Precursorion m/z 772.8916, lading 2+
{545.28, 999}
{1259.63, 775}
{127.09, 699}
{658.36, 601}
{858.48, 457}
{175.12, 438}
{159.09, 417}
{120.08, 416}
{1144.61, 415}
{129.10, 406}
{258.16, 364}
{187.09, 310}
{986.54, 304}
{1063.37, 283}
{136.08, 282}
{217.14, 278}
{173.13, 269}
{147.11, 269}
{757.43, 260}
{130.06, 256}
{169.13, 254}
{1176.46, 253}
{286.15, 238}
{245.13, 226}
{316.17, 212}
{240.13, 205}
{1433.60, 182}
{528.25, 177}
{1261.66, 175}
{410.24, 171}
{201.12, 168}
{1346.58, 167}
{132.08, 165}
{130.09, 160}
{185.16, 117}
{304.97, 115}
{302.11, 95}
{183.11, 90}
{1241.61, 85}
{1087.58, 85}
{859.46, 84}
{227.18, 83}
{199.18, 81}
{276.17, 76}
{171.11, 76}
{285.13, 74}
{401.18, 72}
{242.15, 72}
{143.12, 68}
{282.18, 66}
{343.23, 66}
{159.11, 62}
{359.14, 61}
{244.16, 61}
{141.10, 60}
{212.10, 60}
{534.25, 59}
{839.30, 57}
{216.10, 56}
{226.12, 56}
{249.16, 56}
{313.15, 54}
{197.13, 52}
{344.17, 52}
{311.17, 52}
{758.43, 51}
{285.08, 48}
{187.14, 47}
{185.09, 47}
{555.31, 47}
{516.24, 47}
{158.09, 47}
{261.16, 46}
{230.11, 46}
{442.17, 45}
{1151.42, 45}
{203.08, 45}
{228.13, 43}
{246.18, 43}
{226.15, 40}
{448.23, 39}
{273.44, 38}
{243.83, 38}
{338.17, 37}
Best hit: VWDGTQTVLPSWR
P(correct): 0.99
Alternative assignments: nothing close
Elemental formula: C71H105N19O20 | Bond coverage: 10 of 12 | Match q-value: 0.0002 | Precursor neutral mass: 1543.769 Da | Order not shown by the fragments: V1-W2, S11-W12
Assignments: y(4) (545.28), y(11) (1259.63), y(5) (658.36), y(7) (858.48), y(1) (175.12), imm W (159.09), y(10) (1144.61), a(2) (258.16), y(8) (986.54), int. TV-CO (173.13), y(6) (757.43), b(2) (286.15), y(4)-NH3 (528.25), int. TV (201.12), int. WD (302.11), int. TV-H2O (183.11), y(11)-H2O (1241.61), y(9) (1087.58), b(3) (401.18), int. WDG (359.14), int. TQ-H2O (212.10), y(2)-NH3 (344.17), int. PS (185.09), y(1)-NH3 (158.09), int. TQ (230.11), y(3) (448.23)

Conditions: Biological source: Mus musculus. Lysis in urea/thiourea/SDS buffer, DTT reduction, IAM alkylation, trypsin digestion; high-pH reversed-phase fractionation into five fractions; Ultimate 3000 nanoLC with Q Exactive HF data-dependent MS/MS. Protease for the digest: trypsin. MS/MS on Q Exactive HF, fragmentation by HCD.